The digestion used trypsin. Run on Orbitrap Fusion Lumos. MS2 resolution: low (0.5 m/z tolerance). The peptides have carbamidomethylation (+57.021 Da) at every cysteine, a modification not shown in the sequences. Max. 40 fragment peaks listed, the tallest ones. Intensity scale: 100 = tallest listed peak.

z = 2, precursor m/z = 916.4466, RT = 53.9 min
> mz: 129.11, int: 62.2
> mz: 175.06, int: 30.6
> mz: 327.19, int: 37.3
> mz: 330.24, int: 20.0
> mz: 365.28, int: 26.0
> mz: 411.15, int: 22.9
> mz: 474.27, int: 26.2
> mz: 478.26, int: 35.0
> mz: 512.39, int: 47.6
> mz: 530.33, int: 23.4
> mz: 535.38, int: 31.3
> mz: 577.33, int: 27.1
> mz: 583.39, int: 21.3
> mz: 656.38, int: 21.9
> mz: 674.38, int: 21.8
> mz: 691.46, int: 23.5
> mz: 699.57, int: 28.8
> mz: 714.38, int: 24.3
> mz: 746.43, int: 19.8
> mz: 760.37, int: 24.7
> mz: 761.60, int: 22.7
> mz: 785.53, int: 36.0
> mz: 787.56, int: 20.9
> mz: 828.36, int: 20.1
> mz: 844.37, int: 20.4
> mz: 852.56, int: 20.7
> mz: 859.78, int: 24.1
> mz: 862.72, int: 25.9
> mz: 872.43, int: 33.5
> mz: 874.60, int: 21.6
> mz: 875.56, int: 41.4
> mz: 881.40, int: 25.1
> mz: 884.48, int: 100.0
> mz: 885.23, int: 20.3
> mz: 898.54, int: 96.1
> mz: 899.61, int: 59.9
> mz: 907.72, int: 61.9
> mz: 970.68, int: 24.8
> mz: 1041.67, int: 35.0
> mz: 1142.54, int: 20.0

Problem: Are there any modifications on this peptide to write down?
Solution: Yes, the peptide is modified: oxidation on M6.

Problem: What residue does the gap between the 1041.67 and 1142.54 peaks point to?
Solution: The observed gap, 100.87, agrees with the residue mass of threonine (T), 101.05.

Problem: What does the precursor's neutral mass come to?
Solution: 1830.879 Da, calculated as (m/z − 1.00728) × 2.

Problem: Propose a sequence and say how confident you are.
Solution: LKGEDM[Oxidation]TAANAMASHLR, 95%

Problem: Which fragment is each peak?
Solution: 175.06 y1, 411.15 b4-NH3, 512.39 y4, 583.39 y5, 714.38 y6, 785.53 y7, 844.37 b8-H2O, 862.72 b8, 899.61 y8, 907.72 parent-H2O++, 970.68 y9, 1041.67 y10, 1142.54 y11

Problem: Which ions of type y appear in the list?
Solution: y1, y4, y5, y6, y7, y8, y9, y10 and y11.